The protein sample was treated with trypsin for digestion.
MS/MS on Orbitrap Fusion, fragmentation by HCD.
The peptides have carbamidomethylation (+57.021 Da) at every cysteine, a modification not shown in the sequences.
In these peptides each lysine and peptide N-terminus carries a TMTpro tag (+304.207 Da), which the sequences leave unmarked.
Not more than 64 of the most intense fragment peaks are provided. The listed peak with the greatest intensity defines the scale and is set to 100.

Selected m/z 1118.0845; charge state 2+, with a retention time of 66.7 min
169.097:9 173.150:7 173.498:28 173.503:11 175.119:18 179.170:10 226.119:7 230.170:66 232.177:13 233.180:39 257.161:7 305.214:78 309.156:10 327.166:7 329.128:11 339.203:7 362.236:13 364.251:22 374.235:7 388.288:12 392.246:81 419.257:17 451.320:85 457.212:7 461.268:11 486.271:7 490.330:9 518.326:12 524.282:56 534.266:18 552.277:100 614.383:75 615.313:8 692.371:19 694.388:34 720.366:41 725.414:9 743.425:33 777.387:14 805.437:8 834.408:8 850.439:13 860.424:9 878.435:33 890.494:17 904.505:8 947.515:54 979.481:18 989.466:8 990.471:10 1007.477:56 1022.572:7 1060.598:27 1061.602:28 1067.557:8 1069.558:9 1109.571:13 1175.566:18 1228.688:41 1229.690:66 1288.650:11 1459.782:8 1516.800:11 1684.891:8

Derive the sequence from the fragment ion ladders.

The precursor has m/z 1118.0845 and charge 2+, which gives a neutral mass of 2234.154 Da.

From the C-terminus, the y series, with water plus one proton (19.018) as its origin:
y1 451.320: +432.302 = K(+304.21)
y2 614.383: +163.063 = Y
y3 743.425: +129.042 = E
y4 890.494: +147.069 = F
y5 947.515: +57.021 = G
y6 1060.598: +113.083 = L/I
y8 1228.688: +168.090 = tentatively A + P, order unknown
Mass difference, last y ion to MH+: 1006.47 = a gap of unknown composition

Reading the b ions from the N-terminus, with a proton (1.007) as the start:
b1 392.246: +391.239 = S with the terminal +304.21
b2 552.277: +160.031 = C(+57.02)
b4 720.366: +168.089 = tentatively A + P, order unknown
b5 777.387: +57.021 = G
b6 878.435: +101.048 = T
b7 1007.477: +129.042 = E
b9 1175.566: +168.089 = tentatively A + P, order unknown
b10 1288.650: +113.084 = L/I

These steps get as far as SC[168.089]GTE[168.089]LGFEYK, leaving the gaps open. Read L as L or I.

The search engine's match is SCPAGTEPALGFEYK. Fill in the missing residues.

168.089 Da is PA, whose residues add up to 168.090.
168.089 Da is PA, whose residues add up to 168.090.
Its calculated mass is 2234.154 Da, and the precursor gives 2234.154.

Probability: 99%
Labelled peaks:
169.097: int. PA
226.119: int. PAG
305.214: tag ion
327.166: int. PAGT
329.128: int. CPA
339.203: int. PALG
364.251: a1
392.246: b1
451.320: y1
486.271: int. PALGF
524.282: a2
534.266: b2-H2O
552.277: b2
614.383: y2
615.313: int. PALGFE
692.371: a4
720.366: b4
725.414: y3-H2O
743.425: y3
777.387: b5
850.439: a6
860.424: b6-H2O
878.435: b6
890.494: y4
947.515: y5
979.481: a7
989.466: b7-H2O
1007.477: b7
1060.598: y6
1061.602: y6 13C
1109.571: precursor-NH3²⁺
1175.566: b9
1228.688: y8
1288.650: b10
Probable co-eluting peptide: GGVSAEVYTEEDAVSYVR, charge 2, m/z 1118.06; its peaks: y1 175.119, b2 419.257, b3 518.326, y6 694.388, b6 805.437, b7 904.505